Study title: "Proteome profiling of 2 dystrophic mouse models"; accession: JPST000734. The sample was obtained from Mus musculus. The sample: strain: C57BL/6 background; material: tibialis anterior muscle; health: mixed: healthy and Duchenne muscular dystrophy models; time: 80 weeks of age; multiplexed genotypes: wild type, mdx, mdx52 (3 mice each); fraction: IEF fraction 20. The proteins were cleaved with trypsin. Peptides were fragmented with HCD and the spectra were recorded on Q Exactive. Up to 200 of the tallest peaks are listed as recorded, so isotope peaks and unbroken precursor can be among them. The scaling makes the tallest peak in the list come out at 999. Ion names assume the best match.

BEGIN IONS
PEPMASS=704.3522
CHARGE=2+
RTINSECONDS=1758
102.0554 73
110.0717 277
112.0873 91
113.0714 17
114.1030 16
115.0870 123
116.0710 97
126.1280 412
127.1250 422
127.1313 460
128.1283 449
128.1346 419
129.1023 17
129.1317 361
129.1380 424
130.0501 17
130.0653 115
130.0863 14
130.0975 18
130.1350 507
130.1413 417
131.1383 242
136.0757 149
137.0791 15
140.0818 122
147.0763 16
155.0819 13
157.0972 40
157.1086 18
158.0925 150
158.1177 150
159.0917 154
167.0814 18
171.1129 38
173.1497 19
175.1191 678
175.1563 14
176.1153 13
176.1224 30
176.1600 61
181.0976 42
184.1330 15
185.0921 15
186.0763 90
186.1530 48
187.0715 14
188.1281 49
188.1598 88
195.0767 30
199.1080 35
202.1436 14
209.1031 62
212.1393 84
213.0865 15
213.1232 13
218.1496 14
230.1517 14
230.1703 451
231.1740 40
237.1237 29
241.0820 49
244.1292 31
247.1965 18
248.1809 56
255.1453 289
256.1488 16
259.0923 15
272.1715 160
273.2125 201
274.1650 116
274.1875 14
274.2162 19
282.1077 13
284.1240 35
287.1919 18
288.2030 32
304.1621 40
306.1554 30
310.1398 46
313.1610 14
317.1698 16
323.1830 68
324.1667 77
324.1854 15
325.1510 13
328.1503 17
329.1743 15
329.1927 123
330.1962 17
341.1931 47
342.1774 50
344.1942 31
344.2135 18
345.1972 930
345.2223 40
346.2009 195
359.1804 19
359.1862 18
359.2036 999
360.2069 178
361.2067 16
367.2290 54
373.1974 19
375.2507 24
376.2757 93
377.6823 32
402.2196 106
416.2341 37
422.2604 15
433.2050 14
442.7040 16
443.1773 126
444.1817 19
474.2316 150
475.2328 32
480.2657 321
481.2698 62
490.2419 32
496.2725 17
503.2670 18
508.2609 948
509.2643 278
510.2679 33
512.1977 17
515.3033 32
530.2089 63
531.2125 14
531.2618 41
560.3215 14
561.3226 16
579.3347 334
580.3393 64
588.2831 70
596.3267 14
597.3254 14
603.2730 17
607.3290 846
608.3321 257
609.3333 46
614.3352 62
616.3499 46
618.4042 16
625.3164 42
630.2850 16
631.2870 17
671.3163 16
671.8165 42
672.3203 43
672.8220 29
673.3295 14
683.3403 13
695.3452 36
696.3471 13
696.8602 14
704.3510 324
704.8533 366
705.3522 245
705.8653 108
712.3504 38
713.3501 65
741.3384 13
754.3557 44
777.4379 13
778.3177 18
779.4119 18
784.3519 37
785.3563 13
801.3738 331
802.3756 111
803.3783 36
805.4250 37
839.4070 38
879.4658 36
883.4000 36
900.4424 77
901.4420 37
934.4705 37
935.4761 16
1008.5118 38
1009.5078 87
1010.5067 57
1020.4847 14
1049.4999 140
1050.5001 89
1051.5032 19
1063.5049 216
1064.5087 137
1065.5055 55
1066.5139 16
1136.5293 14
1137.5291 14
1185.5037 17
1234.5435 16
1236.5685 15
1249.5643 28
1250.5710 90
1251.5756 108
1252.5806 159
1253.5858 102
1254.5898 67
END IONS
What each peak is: 175.1191: y(1) | 272.1715: y(2) | 359.2036: y(3) | 474.2316: y(4) | 603.2730: y(5) | 801.3738: y(7) | 900.4424: y(8) | 1063.5049: y(9) | 345.1972: b(1) | 508.2609: b(2) | 607.3290: b(3) | 805.4250: b(5) | 934.4705: b(6) | 1049.4999: b(7) | 1136.5293: b(8) | 157.1086: y(1)-H2O | 158.0925: y(1)-NH3 | 255.1453: y(2)-NH3 | 341.1931: y(3)-H2O | 342.1774: y(3)-NH3 | 784.3519: y(7)-NH3 | 480.2657: a(2) | 579.3347: a(3) | 777.4379: a(5) | 695.3452: prec-H2O^2 | 704.3510: prec^2 | 157.0972: int SP-CO | 167.0814: int SP-H2O | 171.1129: int PT-CO | 181.0976: int PT-H2O | 185.0921: int SP | 199.1080: int PT | 310.1398: int PTE-H2O | 328.1503: int PTE | 443.1773: int PTED | 530.2089: int PTEDS | 102.0554: E immonium | 112.0873: R-NH3 immonium | 136.0757: Y immonium | 230.1703: intact tag | 126.1280: reporter | 127.1250: reporter | 127.1313: reporter | 128.1283: reporter | 128.1346: reporter | 129.1317: reporter | 129.1380: reporter | 130.1350: reporter | 130.1413: reporter | 131.1383: reporter | 137.0791: Y immonium iso1 | 176.1224: y(1) iso1 | 231.1740: intact tag iso1 | 256.1488: y(2)-NH3 iso1 | 346.2009: b(1) iso1 | 360.2069: y(3) iso1 | 361.2067: y(3) iso2 | 444.1817: int PTED iso1 | 475.2328: y(4) iso1 | 481.2698: a(2) iso1 | 509.2643: b(2) iso1 | 510.2679: b(2) iso2 | 531.2125: int PTEDS iso1 | 580.3393: a(3) iso1 | 608.3321: b(3) iso1 | 609.3333: b(3) iso2 | 704.8533: prec^2 iso1 | 705.3522: prec^2 iso2 | 785.3563: y(7)-NH3 iso1 | 802.3756: y(7) iso1 | 803.3783: y(7) iso2 | 901.4420: y(8) iso1 | 935.4761: b(6) iso1 | 1050.5001: b(7) iso1 | 1051.5032: b(7) iso2 | 1064.5087: y(9) iso1 | 1065.5055: y(9) iso2 | 1066.5139: y(9) iso3 | 1137.5291: b(8) iso1
Possible identities:
* (+229.16)-DYVPTEDSPR [almost certain]
Modifications: a TMT 6/10/11-plex tag on the N-terminus
Calculated monoisotopic mass: 1406.6881 Da
Mass error: +1.3 ppm
Bond coverage: 8 of 9
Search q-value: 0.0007
Precursor neutral mass: 1406.690 Da
Stretches of unproven order: P4-T5